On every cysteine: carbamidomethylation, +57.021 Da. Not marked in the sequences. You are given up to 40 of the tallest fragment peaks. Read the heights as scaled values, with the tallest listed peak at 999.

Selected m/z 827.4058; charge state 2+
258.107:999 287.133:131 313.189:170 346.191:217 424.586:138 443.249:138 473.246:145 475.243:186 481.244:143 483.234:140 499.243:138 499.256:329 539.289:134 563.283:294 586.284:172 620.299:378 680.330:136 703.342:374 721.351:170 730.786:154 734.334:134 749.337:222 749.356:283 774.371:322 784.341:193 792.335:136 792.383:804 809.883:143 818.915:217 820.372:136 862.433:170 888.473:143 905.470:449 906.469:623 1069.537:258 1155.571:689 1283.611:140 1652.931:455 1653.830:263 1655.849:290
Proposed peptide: DAALQSYLATEQTSR, probability 0.99
Error: -2.1 ppm
Share of listed intensity explained: 53%
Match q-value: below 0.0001
Source protein: Outer membrane efflux protein (CCNA_00849, A0A0H3C7Y7)
Location: 150-164
Taxon: Caulobacter vibrioides
Stretches of unproven order: D1-A3, E11-R15
Fragment ions: y_5 = 620.299; y_6 = 721.351; y_7 = 792.383; y_8 = 905.470; y_10 = 1155.571; y_11 = 1283.611; b_3 = 258.107; b_5 = 499.256; b_6 = 586.284; b_7 = 749.356; b_8 = 862.433; y_4-H2O = 473.246; y_6-H2O = 703.342; y_7-H2O = 774.371; b_5-H2O = 481.244; internal ALQ = 313.189

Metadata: Origin (species): Caulobacter vibrioides NA1000. Sample conditions: strain: NA1000; material: whole cells. The peptides result from digestion with trypsin. Data were collected on timsTOF Pro.